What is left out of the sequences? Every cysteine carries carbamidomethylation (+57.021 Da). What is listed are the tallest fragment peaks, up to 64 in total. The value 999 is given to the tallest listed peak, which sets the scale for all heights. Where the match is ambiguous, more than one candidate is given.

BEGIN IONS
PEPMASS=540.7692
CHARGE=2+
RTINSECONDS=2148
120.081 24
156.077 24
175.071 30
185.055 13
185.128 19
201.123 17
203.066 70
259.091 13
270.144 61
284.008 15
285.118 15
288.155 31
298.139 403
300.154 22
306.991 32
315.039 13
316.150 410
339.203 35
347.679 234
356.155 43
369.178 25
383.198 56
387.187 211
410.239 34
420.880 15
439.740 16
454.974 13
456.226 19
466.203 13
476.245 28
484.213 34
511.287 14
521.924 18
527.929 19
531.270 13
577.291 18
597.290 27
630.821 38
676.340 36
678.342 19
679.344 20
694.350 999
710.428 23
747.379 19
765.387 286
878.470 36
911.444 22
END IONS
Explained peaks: 156.077 y1 +H, 285.118 y2 +E, 356.155 y3 +A, 484.213 y4 +Q, 694.350 y6 +PL, 347.679 y6++, 765.387 y7 +A, 383.198 y7++, 878.470 y8 +L, 439.740 y8++, 203.066 b2 +DS, 316.150 b3 +L, 387.187 b4 +A, 466.203 y4-H2O, 676.340 y6-H2O, 747.379 y7-H2O, 185.055 b2-H2O, 298.139 b3-H2O, 369.178 b4-H2O, 175.071 a2, 288.155 a3, 185.128 internal-LA, 201.123 internal-SL, 339.203 internal-PLQ, 410.239 internal-APLQ
Leading candidate: DSLAPLQAEH
Probability correct: 99%
Modified residues: none
Elemental formula: C46H73N13O17
Monoisotopic mass: 1079.5247 Da
Error: -0.8 ppm
Cleavages seen: 7 of 9
Taxon: Homo sapiens
Stretches of unproven order: D1-S2, P5-L6

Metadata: Sample species: Homo sapiens. Fragment ions were generated by HCD.